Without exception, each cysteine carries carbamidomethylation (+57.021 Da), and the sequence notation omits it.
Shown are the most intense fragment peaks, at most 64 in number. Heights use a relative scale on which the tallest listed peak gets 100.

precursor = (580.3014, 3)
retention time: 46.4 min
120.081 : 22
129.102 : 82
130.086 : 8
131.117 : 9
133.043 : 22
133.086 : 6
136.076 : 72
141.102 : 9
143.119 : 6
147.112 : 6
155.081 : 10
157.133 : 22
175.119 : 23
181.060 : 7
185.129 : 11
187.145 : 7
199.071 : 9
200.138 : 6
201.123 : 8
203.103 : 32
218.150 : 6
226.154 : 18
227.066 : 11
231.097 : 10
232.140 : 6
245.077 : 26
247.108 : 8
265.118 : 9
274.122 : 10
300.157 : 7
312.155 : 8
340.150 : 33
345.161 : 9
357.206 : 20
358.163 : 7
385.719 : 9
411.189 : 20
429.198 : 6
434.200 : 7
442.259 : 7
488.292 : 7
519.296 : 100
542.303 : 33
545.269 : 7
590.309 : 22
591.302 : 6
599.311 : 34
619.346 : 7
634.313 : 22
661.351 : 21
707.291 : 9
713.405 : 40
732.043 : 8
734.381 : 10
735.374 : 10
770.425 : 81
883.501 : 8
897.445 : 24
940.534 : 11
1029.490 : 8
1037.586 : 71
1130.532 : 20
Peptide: EDLALCPGLGPQK[GG]AR [very strong]
Mods: a diglycine remnant of ubiquitin on K13 | Precursor error: -0.5 ppm | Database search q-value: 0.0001 | Protein match: DNA excision repair protein ERCC-1 (Ercc1, P07903) | Residues the ladder does not order: E1-D2, P11-Q12, K13-A14
Fragment matches: 133.043 is imm(C(cam)) | 155.081 is int PG | 157.133 is int LA-28 | 175.119 is y1 | 185.129 is int LA | 227.066 is b2-18 | 245.077 is b2 | 274.122 is int LC | 300.157 is int DLA | 340.150 is b3-18 | 345.161 is int ALC | 357.206 is y5(2+) | 358.163 is b3 | 385.719 is y6(2+) | 411.189 is b4-18 | 429.198 is b4 | 442.259 is y7(2+) | 488.292 is y3 | 519.296 is y9(2+) | 599.311 is y10(2+) | 713.405 is y5 | 770.425 is y6 | 940.534 is y8 | 1037.586 is y9

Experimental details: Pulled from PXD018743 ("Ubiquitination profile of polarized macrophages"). This one is from Mus musculus. Enzymatic digestion was performed using trypsin. Spectra from Q Exactive, fragmentation method HCD.